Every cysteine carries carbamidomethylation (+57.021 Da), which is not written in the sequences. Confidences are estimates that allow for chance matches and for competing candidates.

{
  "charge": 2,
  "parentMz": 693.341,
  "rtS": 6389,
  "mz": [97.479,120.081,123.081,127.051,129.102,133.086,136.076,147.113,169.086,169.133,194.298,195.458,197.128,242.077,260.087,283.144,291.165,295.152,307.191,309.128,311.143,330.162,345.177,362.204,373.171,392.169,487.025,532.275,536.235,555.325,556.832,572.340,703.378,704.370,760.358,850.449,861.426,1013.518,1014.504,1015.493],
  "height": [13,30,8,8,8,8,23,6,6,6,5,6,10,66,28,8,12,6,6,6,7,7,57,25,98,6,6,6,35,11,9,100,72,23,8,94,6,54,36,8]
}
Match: [+43.0058]-TDLYFMPLAGSK (firm)
Molecular formula: C63H96N14O19S | Calculated mass: 1384.6697 Da | Bond coverage: 8 of 11 | Source protein: Arginine-glutamic acid dipeptide repeats protein (RERE, Q9P2R6) | Protein's organism: Homo sapiens | Measured neutral mass: 1384.667 Da
Explained peaks: 120.081 imm(F); 129.102 y1-H2O; 136.076 imm(Y); 147.113 y1; 242.077 b2-H2O; 260.087 b2; 291.165 y3; 345.177 a3; 362.204 y4; 373.171 b3; 536.235 b4; 572.340 y6; 703.378 y7; 850.449 y8; 1013.518 y9

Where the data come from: The sample derives from Homo sapiens. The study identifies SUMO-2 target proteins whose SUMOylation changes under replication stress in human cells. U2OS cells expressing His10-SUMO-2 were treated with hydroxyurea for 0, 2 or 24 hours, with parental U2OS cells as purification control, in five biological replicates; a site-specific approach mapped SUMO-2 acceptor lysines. Sample conditions: strain: U2OS; extract: His10-SUMO-2 conjugate purification (denaturing). Proteins were digested with trypsin. The spectra were recorded with HCD fragmentation.